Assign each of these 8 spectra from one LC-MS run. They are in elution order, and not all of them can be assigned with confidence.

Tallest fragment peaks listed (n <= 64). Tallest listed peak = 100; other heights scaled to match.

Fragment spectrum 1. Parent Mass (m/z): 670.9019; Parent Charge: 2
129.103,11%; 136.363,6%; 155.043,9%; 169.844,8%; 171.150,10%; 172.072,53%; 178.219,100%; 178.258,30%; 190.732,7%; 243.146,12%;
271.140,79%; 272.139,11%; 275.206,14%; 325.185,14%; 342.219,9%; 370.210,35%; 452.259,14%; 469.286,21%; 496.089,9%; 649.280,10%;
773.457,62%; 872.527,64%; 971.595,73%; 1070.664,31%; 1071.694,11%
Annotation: no assignments
Candidate: no peptide assigned

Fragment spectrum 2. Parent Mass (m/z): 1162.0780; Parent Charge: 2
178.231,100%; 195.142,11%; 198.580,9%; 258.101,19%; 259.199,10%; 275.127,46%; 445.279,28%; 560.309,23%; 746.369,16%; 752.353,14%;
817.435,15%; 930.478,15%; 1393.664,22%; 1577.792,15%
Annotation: 445.279 y5+; 560.309 y6+ +N(deam); 746.369 y8+ +GE; 930.478 y10+ +LA; 275.127 b2+ +HH; 752.353 b6+; 1393.664 b12+; 1577.792 b14+ +LA
Candidate: HHNTYVTNVNNVLAGEN(deam)GGALK (fairly confident, 90%)
Modifications: deamidation on N17
Formula: C99H155N31O34

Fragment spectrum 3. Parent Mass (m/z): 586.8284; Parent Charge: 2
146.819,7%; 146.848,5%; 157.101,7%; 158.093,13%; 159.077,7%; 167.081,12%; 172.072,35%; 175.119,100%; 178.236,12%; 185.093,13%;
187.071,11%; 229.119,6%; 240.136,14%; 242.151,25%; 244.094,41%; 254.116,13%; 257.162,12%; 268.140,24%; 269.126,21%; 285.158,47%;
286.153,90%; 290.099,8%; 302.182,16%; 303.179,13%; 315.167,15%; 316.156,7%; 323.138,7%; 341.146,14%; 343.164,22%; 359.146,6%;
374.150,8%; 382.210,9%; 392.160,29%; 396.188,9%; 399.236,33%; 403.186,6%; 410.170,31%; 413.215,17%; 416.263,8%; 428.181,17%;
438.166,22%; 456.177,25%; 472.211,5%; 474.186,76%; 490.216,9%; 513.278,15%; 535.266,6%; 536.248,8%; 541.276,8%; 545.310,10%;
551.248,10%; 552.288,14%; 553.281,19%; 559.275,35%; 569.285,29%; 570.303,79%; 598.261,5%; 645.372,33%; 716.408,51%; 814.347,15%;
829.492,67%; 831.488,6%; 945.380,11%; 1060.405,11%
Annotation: 175.119 y1+ +R; 645.372 y6+; 716.408 y7+ +A; 829.492 y8+ +I; 187.071 b2+ +DA; 244.094 b3+ +G; 343.164 b4+ +V; 158.093 y1-NH3+; 159.077 a2+; 315.167 a4+; 242.151 internal IAG; 285.158 internal GLN
Candidate: DAGVIAGLNVSR via the M+1 peak (confident, 99%)
Modifications: none
Formula: C49H86N16O17

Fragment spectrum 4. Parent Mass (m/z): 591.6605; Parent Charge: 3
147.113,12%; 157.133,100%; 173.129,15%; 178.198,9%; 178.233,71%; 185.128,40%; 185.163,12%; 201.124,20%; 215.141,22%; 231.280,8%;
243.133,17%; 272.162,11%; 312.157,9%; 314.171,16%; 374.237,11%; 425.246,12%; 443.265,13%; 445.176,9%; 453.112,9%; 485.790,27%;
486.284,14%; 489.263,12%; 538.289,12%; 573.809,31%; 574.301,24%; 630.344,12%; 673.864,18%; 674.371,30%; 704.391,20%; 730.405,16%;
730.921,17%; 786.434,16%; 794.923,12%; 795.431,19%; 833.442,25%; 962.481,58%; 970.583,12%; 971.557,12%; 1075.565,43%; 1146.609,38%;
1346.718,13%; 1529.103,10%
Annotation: no assignments
Candidate: unassigned

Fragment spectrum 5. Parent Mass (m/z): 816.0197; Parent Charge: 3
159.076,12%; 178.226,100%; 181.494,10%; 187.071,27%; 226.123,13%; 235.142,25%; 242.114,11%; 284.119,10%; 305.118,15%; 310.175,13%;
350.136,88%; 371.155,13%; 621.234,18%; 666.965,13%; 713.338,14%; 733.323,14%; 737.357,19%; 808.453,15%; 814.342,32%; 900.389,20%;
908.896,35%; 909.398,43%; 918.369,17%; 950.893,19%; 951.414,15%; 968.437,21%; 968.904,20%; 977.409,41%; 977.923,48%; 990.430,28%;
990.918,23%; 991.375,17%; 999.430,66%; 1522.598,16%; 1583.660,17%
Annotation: 310.175 y2+ +KY; 814.342 y15++; 950.893 y18++ +GSE; 999.430 y19++ +P; 187.071 b2+ +GE; 350.136 b3+ +Y; 990.430 y19-H2O++; 990.918 y19-NH3++; 159.076 a2+; 242.114 internal PGS; 371.155 internal PGSE
Candidate: GEYVPGSEPTADAVGTFEAGYKY with a calcium ion in place of two protons (+37.947 Da) (unlocalised) (tentative, 40%) / other (tentative, 60%)

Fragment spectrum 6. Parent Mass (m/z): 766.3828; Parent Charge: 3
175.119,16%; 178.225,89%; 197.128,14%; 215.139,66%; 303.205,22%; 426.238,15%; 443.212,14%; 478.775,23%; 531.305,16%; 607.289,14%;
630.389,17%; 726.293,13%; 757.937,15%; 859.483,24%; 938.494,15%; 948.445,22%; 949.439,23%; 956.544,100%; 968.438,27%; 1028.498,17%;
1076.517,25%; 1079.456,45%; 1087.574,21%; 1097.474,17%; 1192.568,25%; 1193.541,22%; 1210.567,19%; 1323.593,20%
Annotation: 303.205 y3+ +GVK; 531.305 y5+ +LN(deam); 630.389 y6+ +V; 859.483 y8+ +TQ; 956.544 y9+ +P; 478.775 y9++; 1087.574 y10+ +M; 1097.474 b10+; 1210.567 b11+ +L; 1079.456 b10-H2O+; 1193.541 b11-NH3+; 1323.593 b12-H2O+; 215.139 a2+; 426.238 internal PTQV
Candidate: ELASQNDHAMLMPTQVLN(deam)GVK (fairly confident, 90%)
Modifications: deamidation on N18
Formula: C97H161N27O33S2
Protein match: Carbonic anhydrase (A0A075WUA8)

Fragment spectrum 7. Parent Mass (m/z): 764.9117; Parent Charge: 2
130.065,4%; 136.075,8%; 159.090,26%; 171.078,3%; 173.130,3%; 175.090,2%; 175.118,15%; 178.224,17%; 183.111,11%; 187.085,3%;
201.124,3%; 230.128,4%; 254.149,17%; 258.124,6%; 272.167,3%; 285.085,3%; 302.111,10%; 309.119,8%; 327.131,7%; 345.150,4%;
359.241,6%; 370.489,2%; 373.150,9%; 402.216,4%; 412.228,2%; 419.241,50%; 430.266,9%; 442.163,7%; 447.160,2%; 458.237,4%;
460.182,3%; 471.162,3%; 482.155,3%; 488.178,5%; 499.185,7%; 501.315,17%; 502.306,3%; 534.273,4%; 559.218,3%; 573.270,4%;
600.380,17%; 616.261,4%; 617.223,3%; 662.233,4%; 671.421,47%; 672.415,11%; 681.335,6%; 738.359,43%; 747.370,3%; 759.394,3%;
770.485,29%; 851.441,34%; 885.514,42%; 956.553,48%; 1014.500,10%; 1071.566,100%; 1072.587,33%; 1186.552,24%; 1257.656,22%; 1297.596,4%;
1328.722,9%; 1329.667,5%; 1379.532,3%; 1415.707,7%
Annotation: no assignments
Candidate: not identified

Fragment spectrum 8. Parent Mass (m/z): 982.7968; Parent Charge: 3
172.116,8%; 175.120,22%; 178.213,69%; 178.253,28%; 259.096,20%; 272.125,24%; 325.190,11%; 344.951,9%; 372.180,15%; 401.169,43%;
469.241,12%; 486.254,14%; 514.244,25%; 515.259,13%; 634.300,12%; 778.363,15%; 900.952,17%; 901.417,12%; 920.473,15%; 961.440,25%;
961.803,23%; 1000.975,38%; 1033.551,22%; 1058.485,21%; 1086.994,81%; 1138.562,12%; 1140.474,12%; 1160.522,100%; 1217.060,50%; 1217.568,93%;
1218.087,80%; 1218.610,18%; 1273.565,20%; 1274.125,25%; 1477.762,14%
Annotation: 175.120 y1+ +R; 920.473 y8+; 1033.551 y9+ +L; 1000.975 y19++; 1058.485 y20++ +D; 1086.994 y21++ +G; 1160.522 y22++ +F; 1217.060 y23++ +I; 272.125 b3+ +AAE; 401.169 b4+ +E; 514.244 b5+ +I; 486.254 a5+; 259.096 internal EE; 372.180 internal EEI; 1217.568 y23++ isotope
Candidate: AAEEIIFGDAEVTTGASNDLQQVTSMAR plus a sodium ion in place of a proton (+21.982 Da), site not determined (tentative, 40%) / other (tentative, 60%)

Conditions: The origin of the sample is Pyropia haitanensis. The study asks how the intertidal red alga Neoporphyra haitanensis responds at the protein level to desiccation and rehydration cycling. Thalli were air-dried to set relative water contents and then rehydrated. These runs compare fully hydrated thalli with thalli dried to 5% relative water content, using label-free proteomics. Recorded for this sample: material: thalli; treatment: hydrated (control). Protease: trypsin. Instrument: Orbitrap Fusion Lumos, HCD.